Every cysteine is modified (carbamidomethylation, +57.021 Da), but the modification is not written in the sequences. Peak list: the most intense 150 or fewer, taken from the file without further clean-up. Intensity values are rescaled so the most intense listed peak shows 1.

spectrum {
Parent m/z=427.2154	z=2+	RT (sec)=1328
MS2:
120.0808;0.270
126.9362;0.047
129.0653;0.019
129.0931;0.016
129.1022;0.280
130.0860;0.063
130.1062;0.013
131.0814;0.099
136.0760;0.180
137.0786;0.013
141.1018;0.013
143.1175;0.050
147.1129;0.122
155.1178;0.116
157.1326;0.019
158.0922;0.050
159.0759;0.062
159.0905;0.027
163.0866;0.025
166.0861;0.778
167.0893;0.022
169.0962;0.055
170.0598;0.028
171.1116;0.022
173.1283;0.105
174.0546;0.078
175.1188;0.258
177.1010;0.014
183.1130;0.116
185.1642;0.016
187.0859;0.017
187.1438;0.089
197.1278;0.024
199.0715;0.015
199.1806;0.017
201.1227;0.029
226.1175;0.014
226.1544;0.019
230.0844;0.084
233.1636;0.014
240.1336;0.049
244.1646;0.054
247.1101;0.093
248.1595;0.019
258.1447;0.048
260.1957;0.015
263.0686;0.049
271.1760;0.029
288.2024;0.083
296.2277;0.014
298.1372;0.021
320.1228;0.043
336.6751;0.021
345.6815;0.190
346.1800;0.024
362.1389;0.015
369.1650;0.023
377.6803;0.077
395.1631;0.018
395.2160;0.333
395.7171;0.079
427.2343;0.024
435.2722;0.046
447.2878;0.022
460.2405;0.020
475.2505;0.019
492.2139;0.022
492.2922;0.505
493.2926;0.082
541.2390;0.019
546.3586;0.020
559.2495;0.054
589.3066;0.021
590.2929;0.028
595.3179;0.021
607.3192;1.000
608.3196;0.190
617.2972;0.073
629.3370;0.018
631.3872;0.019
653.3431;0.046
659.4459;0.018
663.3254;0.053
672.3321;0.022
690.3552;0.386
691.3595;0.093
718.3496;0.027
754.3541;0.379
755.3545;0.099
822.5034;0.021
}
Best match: VM(ox)DGFLR, 99%
Mods: oxidation on M2
Formula: C37H60N10O11S
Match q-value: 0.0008
Observed mass: 852.416 Da
Order not shown by the fragments: none
Peak assignments:
175.1188	y(1)+ +R
288.2024	y(2)+ +L
435.2722	y(3)+ +F
492.2922	y(4)+ +G
607.3192	y(5)+ +D
754.3541	y(6)+ +M(ox)
377.6803	y(6)++
247.1101	b(2)+ +VM(ox)
362.1389	b(3)+ +D
158.0922	y(1)-NH3+
271.1760	y(2)-NH3+
589.3066	y(5)-H2O+
590.2929	y(5)-NH3+
690.3552	y(6)-CH4SO+
345.6815	y(6)-CH4SO++
369.1650	y(6)-NH3++
183.1130	b(2)-CH4SO+
298.1372	b(3)-CH4SO+
395.2160	precursor-CH4SO++
320.1228	int DGF
120.0808	imm. F
346.1800	y(6)-CH4SO++ iso1
395.7171	precursor-CH4SO++ iso1
493.2926	y(4)+ iso1
608.3196	y(5)+ iso1
691.3595	y(6)-CH4SO+ iso1
755.3545	y(6)+ iso1

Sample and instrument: The proteins had been digested by trypsin. Method used for fragmentation: HCD.